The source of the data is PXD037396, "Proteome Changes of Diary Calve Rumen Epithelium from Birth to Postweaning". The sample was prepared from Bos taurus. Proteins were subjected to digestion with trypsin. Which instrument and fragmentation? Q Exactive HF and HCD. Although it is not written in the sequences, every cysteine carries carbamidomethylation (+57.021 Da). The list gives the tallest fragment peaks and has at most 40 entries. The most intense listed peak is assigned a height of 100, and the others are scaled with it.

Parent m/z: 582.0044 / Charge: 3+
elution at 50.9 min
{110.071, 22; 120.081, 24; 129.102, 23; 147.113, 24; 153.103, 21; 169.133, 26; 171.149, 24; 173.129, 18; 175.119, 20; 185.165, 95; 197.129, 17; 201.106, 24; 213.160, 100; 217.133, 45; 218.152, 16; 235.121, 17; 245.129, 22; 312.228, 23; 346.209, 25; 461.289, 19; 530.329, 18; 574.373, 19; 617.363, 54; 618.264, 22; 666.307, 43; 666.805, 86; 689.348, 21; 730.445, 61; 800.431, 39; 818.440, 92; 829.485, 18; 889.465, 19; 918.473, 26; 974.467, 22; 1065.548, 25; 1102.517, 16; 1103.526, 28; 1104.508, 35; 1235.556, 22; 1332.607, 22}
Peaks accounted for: y(1) +K = 147.113 | y(3) +AQ = 346.209 | y(5) +AI = 530.329 | y(6) +S = 617.363 | y(7) +L = 730.445 | b(2) +HP = 235.121 | b(4) +IL = 461.289 | b(5) +L = 574.373 | b(7) +ED = 818.440 | y(1)-H2O = 129.102 | b(7)-H2O = 800.431 | immonium H = 110.071
Suggested sequence: HPILLEDPVLSAIAQK
Probability correct: 98%
Formula: C80H134N20O23
Precursor error: -1.0 ppm
Backbone bonds with an ion: 9 of 15
Organism: Bos taurus
Peptide ends: one end was not made by the enzyme
Stretches of unproven order: H1-P2, E6-D7, P8-V9, A12-I13, A14-Q15